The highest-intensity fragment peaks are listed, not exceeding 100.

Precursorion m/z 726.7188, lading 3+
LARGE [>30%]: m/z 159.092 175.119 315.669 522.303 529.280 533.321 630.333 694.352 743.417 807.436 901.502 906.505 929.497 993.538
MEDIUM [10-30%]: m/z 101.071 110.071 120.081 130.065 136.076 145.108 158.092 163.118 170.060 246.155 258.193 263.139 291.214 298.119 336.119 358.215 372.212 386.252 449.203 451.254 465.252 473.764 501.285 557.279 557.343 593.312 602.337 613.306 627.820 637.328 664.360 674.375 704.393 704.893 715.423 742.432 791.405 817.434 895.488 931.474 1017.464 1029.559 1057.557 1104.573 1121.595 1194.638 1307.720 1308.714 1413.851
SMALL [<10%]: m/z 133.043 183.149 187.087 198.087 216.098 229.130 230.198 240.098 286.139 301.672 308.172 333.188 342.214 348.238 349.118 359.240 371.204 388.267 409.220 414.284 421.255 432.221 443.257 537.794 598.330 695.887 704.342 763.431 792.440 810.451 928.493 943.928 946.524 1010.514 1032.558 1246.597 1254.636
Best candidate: (itraq4)-RAEEIWQQSVIGDYLAR
Match probability: 99%
Molecular formula: C94[13C]3H152N27[15N]O29
Error: -0.2 ppm
Backbone bonds with an ion: 14 of 16
Source protein: Nucleolar transcription factor 1 (Ubtf, P25976)
Residues: 487-503
Observed mass: 2177.135 Da
Residues the ladder does not order: R1-E3
Explained peaks:
101.071: Imm-Q
136.076: Imm-Y
145.108: cleaved tag
158.092: y1-NH3
159.092: Imm-W
175.119: y1
198.087: int. QS-H2O
216.098: int. QS
229.130: y2-NH3
246.155: y2
286.139: int. IGD
315.669: b4++
336.119: int. GDY
342.214: y3-NH3
359.240: y3
372.212: b5++
449.203: int. IGDY
465.252: b6++
501.285: b3
522.303: y4
529.280: b7++
593.312: b8++
602.337: a4
613.306: b4-NH3
627.820: b9-H2O++
630.333: b4
637.328: y5
694.352: y6
715.423: a5
743.417: b5
807.436: y7
901.502: a6
906.505: y8
929.497: b6
993.538: y9
1029.559: a7
1057.557: b7
1104.573: y10-NH3
1121.595: y10
1254.636: b9-H2O

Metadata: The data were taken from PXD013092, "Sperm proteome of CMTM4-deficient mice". In terms of species, the sample is from Mus musculus. Experimental condition: material: sperm; itraq mix: Cmtm4 knockout and wild type. The digest was prepared with trypsin. Instrument: Q Exactive.